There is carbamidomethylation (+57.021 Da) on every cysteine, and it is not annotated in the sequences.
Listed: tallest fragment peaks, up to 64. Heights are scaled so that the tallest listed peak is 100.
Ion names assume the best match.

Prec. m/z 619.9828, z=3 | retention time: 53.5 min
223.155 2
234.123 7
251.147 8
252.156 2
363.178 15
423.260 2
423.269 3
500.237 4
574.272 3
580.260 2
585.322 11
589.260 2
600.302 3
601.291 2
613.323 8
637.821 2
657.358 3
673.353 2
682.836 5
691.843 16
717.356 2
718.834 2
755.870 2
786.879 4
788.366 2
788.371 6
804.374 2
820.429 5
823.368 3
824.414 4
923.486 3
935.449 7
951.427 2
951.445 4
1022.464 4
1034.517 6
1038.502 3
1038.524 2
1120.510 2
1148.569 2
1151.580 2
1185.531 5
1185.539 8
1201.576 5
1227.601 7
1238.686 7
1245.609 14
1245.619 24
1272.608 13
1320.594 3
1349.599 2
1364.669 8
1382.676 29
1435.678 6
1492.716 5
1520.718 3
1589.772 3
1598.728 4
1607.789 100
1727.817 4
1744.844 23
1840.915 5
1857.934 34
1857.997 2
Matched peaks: a2 = 223.16; b2 = 251.15; int(HPQ) = 363.18; y3 = 423.26; int(HPQH) = 500.24; int(PQHPN) = 574.27; a5 = 585.32; int(PNVDY) = 589.26; b10(2+) = 601.29; b5 = 613.32; y5 = 657.36; y11-H2O(2+) = 682.84; y11(2+) = 691.84; y12(2+) = 755.87; y6 = 820.43; b7 = 824.41; b8 = 923.49; y7 = 935.45; y8 = 1034.52; b9 = 1038.50; y9 = 1148.57; b10 = 1201.58; y10-H2O = 1227.60; y10 = 1245.62; b11 = 1272.61; y11-H2O = 1364.67; y11 = 1382.68; b12 = 1435.68; y12-H2O = 1492.72; y13-H2O = 1589.77; b13 = 1598.73; y13 = 1607.79; y14-NH3 = 1727.82; y14 = 1744.84; parent = 1857.93
Assignment: LHPQHPNVDYAYYLK
Assignment confidence: 99%
Alternatives: n/a
Monoisotopic mass: 1856.9210 Da | Error: +3.0 ppm | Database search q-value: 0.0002

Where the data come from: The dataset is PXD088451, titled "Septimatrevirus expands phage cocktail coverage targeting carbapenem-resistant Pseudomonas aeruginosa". The peptides result from digestion with trypsin. The instrument used was timsTOF HT.